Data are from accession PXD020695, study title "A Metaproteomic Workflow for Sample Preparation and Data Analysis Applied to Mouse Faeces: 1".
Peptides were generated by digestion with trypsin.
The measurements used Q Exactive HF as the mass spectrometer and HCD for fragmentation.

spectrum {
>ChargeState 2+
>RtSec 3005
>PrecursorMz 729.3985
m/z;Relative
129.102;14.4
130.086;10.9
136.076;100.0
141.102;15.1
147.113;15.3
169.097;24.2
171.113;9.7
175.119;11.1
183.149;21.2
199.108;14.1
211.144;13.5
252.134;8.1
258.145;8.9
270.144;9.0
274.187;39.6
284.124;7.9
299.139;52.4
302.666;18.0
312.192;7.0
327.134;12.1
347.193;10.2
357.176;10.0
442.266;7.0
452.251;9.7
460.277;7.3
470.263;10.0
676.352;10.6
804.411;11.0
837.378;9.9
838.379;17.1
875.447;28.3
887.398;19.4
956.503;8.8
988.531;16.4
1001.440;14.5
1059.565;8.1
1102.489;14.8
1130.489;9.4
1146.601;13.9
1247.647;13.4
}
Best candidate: LPTSALAQSELAEK (0.99)
PTMs: none | Formula: C63H108N16O23 | Monoisotopic mass: 1456.7773 Da | Precursor mass error: +3.5 ppm | Bond coverage: 10 of 13
Fragment annotation: y1-H2O (129.102), y1-NH3 (130.086), y1 (147.113), a2 (183.149), b2 (211.144), y2-H2O (258.145), b3 (312.192), y3 (347.193), PTSA internal (357.176), y4-H2O (442.266), b5-H2O (452.251), y4 (460.277), b5 (470.263), y6 (676.352), y7 (804.411), y8 (875.447), y9 (988.531), y10 (1059.565), y11 (1146.601), y12 (1247.647)